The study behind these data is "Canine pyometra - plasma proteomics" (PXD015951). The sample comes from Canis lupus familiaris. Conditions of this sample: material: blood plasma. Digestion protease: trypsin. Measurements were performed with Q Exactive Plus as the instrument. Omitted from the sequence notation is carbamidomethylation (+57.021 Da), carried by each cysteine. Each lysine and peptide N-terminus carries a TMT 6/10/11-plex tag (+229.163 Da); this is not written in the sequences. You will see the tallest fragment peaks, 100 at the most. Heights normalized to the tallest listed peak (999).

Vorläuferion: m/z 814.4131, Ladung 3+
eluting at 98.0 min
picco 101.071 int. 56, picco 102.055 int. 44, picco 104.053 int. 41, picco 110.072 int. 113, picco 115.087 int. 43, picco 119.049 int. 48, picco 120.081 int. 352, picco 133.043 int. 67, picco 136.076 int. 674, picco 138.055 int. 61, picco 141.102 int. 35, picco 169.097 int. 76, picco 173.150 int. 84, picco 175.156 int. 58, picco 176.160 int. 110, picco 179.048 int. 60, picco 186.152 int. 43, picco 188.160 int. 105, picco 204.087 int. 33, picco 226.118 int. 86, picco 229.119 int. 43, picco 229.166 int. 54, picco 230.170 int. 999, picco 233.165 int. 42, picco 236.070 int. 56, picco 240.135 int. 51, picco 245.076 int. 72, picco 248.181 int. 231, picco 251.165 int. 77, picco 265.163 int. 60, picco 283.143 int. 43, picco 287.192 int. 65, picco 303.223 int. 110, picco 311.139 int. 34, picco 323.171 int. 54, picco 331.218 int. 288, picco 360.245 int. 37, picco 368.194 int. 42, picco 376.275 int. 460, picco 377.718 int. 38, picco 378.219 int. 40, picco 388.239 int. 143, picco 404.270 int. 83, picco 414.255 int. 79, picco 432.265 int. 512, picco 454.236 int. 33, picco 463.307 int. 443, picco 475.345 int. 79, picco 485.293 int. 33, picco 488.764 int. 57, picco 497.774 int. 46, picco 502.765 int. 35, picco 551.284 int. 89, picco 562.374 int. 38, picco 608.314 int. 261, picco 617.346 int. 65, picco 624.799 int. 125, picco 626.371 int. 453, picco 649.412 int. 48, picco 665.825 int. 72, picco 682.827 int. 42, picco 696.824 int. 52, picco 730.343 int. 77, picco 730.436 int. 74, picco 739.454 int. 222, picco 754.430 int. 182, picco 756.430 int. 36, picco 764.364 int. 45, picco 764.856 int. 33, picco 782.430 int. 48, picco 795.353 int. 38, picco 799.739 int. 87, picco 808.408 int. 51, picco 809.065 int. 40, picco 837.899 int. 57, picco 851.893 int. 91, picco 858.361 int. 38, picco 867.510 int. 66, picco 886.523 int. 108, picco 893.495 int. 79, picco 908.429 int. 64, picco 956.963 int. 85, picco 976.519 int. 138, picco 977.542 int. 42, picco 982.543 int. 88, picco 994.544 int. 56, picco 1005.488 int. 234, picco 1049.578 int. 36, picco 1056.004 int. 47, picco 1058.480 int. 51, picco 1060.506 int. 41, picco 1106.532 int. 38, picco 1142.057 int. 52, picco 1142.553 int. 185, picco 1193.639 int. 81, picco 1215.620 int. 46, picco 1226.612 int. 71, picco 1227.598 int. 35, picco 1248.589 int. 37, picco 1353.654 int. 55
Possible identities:
- TTPPQLDEDGSYFLYSK, carrying a sodium ion in place of a proton (+21.982 Da) at an undetermined site, probability 90%
Precursor neutral mass: 2440.217 Da
Peak labels: 376.275: y1 +K, 463.307: y2 +S, 739.454: y4 +LY, 886.523: y5 +F, 1049.578: y6 +Y, 1193.639: y8 +GS, 665.825: y9++ +D[+21.9819], 730.343: y10++ +E, 908.429: y13++ +QLD, 956.963: y14++ +P, 1005.488: y15++ +P, 1056.004: y16++ +T, 331.218: b1 +T, 432.265: b2 +T, 626.371: b4 +PP, 754.430: b5 +Q, 867.510: b6 +L, 982.543: b7 +D, 1248.589: b9 +ED[+21.9819], 414.255: b2-H2O, 303.223: a1, 404.270: a2, 808.408: p-H2O+++, 226.118: internal PQ, 229.119: internal LD, 245.076: internal DE, 283.143: internal YF-CO, 311.139: internal YF, 323.171: internal PPQ, 551.284: internal PPQLD, 101.071: imm Q, 102.055: imm E, 120.081: imm F, 136.076: imm Y, 230.170: cleaved tag